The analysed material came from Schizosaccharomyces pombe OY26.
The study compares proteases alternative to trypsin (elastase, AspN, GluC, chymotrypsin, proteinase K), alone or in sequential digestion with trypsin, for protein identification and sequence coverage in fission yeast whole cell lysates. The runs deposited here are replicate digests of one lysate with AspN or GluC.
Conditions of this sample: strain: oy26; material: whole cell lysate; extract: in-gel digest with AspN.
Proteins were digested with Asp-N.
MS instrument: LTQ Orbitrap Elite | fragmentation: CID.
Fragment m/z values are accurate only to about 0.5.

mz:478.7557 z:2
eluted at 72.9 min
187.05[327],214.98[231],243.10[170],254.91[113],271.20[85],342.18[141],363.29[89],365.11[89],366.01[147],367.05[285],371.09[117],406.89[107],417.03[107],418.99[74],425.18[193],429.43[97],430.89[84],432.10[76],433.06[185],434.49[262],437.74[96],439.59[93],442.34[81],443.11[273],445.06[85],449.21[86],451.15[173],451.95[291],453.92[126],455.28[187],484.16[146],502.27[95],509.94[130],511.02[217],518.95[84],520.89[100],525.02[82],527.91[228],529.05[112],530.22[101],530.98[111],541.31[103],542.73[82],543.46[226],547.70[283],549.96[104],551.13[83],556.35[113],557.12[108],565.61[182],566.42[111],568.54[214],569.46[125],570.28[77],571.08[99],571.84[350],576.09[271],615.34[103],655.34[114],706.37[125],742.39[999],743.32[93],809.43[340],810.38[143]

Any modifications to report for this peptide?
No, none.

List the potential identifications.
DVSSIIVSH 99%

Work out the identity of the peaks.
ion	m/z
a2+	187.05
y2+	243.10
y3+	342.18
y4+	455.28
b5+	502.27
b6+	615.34
y6+	655.34
y7+	742.39
y7+ isotope	743.32

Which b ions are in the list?
b5 and b6.

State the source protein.
Elongation factor 3 (tef3, O94489), residues 596 to 604.